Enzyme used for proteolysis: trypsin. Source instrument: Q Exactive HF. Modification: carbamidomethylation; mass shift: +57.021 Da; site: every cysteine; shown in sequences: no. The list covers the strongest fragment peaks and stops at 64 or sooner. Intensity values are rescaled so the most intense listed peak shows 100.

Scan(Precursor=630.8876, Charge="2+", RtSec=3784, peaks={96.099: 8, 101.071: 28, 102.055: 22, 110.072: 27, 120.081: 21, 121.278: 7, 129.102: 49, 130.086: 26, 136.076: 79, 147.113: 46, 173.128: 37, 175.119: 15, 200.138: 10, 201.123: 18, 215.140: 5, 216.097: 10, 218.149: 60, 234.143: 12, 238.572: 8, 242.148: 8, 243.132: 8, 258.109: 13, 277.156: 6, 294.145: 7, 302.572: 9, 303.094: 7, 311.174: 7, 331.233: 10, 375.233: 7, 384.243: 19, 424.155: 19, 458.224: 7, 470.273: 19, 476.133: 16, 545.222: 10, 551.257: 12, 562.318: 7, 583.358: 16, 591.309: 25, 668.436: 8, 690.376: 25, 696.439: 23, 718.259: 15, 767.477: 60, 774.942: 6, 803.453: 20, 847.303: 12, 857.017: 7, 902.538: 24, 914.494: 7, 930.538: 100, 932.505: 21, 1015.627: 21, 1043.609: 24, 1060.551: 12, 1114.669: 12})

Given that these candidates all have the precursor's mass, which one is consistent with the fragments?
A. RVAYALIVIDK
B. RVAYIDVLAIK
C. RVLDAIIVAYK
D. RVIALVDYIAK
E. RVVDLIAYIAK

Answer: E

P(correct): 99%
Peaks accounted for:
| m/z | ion |
|---|---|
| 129.102 | y1-H2O |
| 130.086 | y1-NH3 |
| 136.076 | Y immonium |
| 147.113 | y1 |
| 200.138 | y2-H2O |
| 201.123 | y2-NH3 |
| 218.149 | y2 |
| 277.156 | internal YI |
| 331.233 | y3 |
| 375.233 | b7-H2O^2+ |
| 384.243 | b7^2+ |
| 470.273 | b4 |
| 583.358 | b5 |
| 696.439 | b6 |
| 767.477 | b7 |
| 930.538 | b8 |
| 1114.669 | b10 |